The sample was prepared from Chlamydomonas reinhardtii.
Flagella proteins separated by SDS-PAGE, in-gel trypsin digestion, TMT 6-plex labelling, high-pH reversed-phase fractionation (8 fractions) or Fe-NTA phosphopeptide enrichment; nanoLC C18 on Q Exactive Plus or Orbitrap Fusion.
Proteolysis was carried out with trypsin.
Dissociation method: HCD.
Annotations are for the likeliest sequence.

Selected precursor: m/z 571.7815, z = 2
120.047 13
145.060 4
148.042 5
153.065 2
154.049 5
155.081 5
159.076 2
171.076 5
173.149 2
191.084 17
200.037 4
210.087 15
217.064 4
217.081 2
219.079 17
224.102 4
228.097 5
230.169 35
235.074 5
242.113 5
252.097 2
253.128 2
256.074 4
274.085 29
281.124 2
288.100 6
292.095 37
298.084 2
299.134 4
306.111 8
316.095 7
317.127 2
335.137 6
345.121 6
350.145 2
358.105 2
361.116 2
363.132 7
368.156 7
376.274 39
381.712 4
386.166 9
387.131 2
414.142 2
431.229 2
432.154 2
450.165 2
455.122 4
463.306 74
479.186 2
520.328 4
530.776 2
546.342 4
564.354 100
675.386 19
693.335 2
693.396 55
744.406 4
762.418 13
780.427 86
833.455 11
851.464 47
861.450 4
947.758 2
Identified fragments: y1 at 376.274, y2 at 463.306, y3 at 564.354, y4 at 693.396, y5 at 780.427, y6 at 851.464, b2 at 145.060, b3 at 292.095, b4 at 363.132, b5 at 450.165, y3-H2O at 546.342, y4-H2O at 675.386, y5-H2O at 762.418, y5-H2O++ at 381.712, y6-H2O at 833.455, b3-CH4SO at 228.097, b3-H2O at 274.085, b4-CH4SO at 299.134, b4-H2O at 345.121, b5-CH4SO at 386.166, b5-H2O at 432.154, a4 at 335.137, internal AS at 159.076, internal M[+15.9949]A-CO at 191.084, internal SM[+15.9949]-H2O at 217.064, internal SE at 217.081, internal M[+15.9949]A at 219.079, internal SM[+15.9949] at 235.074, internal SM[+15.9949]A-H2O at 288.100, internal SM[+15.9949]A at 306.111, tag ion at 230.169
Interpretation: GSM[+15.9949]ASETSK[+229.1629] (almost certain, 99%)
Modified residues: oxidation on M3 and a TMT 6/10/11-plex tag on K9
Calculated monoisotopic mass: 1141.5488 Da
Precursor mass error: -0.3 ppm
Bond coverage: 7 of 8
Source protein: Fungal lipase-type domain-containing protein (CHLRE_09g390615v5, A0A2K3DE56)
Residues: 444-452
Observed mass: 1141.548 Da